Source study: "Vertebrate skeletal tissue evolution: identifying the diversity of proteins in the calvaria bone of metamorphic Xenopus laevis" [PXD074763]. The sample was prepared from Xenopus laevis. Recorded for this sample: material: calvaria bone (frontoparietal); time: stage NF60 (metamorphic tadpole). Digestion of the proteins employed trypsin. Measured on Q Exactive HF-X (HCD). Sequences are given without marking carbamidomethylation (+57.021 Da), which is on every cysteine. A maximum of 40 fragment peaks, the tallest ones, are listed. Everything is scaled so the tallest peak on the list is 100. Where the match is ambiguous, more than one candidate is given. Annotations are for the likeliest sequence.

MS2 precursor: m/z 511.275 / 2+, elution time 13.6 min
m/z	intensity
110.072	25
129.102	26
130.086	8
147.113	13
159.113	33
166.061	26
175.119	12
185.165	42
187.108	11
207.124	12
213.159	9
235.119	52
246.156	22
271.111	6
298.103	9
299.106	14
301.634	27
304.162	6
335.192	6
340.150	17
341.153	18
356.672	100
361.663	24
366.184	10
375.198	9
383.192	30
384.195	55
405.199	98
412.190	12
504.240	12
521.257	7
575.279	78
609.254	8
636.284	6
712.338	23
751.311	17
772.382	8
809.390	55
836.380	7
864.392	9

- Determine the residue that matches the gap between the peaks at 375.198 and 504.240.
  The spacing of 129.042 matches glutamate (E), whose residue mass is 129.043.

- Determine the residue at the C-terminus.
  R, arginine.

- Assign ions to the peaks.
  110.07 [Imm-H], 175.12 [y1], 185.17 [a2], 207.12 [internal-PH-CO], 213.16 [b2], 235.12 [internal-PH], 246.16 [y2], 356.67 [y6^2+], 375.20 [y3], 405.20 [y7^2+], 504.24 [y4], 575.28 [y5], 712.34 [y6], 809.39 [y7]

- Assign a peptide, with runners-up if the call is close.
  LVPHAEEAR [0.99]

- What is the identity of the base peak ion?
  The peak at m/z 356.672 is y6^2+: the last 6 residues (HAEEAR), charge 2+.

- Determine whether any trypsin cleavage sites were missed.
  Missed cleavages: none.

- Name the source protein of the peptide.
  Apolipoprotein A-I L homeolog precursor (apoa1.L, Q7ZYS5), residues 234 to 242 (other genes whose proteins hold it: 1).